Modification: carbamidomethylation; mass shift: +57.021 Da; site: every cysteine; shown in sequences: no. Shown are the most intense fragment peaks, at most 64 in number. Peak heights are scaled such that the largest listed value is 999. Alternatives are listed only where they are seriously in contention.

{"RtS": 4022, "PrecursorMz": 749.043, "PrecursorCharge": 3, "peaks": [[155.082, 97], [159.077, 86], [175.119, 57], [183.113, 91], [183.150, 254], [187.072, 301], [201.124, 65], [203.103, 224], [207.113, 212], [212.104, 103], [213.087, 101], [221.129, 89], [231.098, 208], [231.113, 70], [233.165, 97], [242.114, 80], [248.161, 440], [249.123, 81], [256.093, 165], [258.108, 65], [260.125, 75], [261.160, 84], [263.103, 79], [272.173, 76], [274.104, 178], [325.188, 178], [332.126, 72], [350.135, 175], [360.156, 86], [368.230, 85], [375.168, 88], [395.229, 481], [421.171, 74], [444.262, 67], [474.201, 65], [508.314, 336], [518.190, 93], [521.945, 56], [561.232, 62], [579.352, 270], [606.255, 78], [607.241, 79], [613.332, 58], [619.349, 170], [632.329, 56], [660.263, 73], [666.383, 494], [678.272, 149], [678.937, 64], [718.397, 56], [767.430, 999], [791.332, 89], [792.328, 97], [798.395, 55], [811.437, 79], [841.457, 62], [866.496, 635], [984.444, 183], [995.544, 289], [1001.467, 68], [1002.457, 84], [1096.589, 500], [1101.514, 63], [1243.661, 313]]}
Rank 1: ADSFN[Deamidated]AAGGPLFTEVTSALFTK
P(correct): 90%
Chemical formula: C102H153N23O34; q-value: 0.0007; Protein match: Pyruvate flavodoxin/ferredoxin oxidoreductase domain protein (Cthe_2392, A3DI15); Observed mass: 2244.107 Da
Identified fragments: {"155.082": "int. GP", "159.077": "a2", "183.113": "int. VT-H2O", "187.072": "b2", "201.124": "int. VT", "203.103": "int. TE-CO", "212.104": "int. GGP", "213.087": "int. TE-H2O", "221.129": "int. FT-CO", "231.098": "int. TE", "231.113": "int. FT-H2O", "233.165": "int. LF-CO", "242.114": "int. TSA-H2O", "248.161": "y2", "249.123": "int. FT", "256.093": "b3-H2O", "258.108": "int. N[Deamidated]AA", "260.125": "int. TSA", "261.160": "int. LF", "263.103": "int. FN[Deamidated]", "274.104": "b3", "325.188": "int. GGPL", "332.126": "int. DSF-H2O", "350.135": "int. DSF", "395.229": "y3", "421.171": "b4", "508.314": "y4", "518.190": "b5-H2O", "579.352": "y5", "607.241": "b6", "613.332": "y11-H2O²⁺", "660.263": "b7-H2O", "666.383": "y6", "678.272": "b7", "718.397": "y13-H2O²⁺", "767.430": "y7", "811.437": "y16-NH3²⁺", "866.496": "y8", "984.444": "b11-H2O", "995.544": "y9", "1002.457": "b11", "1096.589": "y10", "1243.661": "y11"}

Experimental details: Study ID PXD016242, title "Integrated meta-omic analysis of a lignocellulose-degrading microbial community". Sample conditions: organism: SEM1b microbial consortium (Ruminiclostridium thermocellum, Coprothermobacter proteolyticus, Methanothermobacter thermautotrophicus and others); material: cells from culture; medium: spruce cellulose medium; time: 38 h. The protease here was trypsin. Precursors were fragmented using HCD; instrument: Q Exactive.